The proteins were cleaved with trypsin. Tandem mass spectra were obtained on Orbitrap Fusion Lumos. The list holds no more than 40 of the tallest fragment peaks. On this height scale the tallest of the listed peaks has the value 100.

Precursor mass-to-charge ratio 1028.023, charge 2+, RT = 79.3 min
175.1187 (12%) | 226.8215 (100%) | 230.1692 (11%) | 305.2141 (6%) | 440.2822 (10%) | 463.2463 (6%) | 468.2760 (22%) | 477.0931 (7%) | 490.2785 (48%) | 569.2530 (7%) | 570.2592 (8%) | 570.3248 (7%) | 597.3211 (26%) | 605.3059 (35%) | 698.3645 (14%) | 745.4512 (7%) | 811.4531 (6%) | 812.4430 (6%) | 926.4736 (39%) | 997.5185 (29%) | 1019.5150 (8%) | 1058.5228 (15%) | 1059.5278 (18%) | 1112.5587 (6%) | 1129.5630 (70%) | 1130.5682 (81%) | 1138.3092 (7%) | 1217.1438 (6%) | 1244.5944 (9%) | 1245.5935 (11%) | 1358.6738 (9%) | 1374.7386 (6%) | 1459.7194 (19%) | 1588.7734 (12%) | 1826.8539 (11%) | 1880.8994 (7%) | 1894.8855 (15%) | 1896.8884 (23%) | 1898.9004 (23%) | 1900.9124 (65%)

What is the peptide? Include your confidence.
(+304.21)-YETIDAPQIDDLMAR
Match probability: 99%

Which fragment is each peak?
175.1187 = y1, 490.2785 = y4, 605.3059 = y5, 1058.5228 = y9, 1129.5630 = y10, 1244.5944 = y11, 468.2760 = b1, 597.3211 = b2, 698.3645 = b3, 811.4531 = b4, 926.4736 = b5, 997.5185 = b6, 1880.8994 = b14, 440.2822 = a1, 1019.5150 = parent-NH3^2+, 569.2530 = int. PQIDD, 305.2141 = cleaved tag, 1059.5278 = y9 isotope, 1130.5682 = y10 isotope, 1245.5935 = y11 isotope

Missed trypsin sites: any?
Missed sites: 0.

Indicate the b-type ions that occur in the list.
b1, b2, b3, b4, b5, b6 and b14.

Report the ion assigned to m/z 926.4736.
Peak m/z 926.4736 -> b5: the first 5 residues (YETID), charge 1+.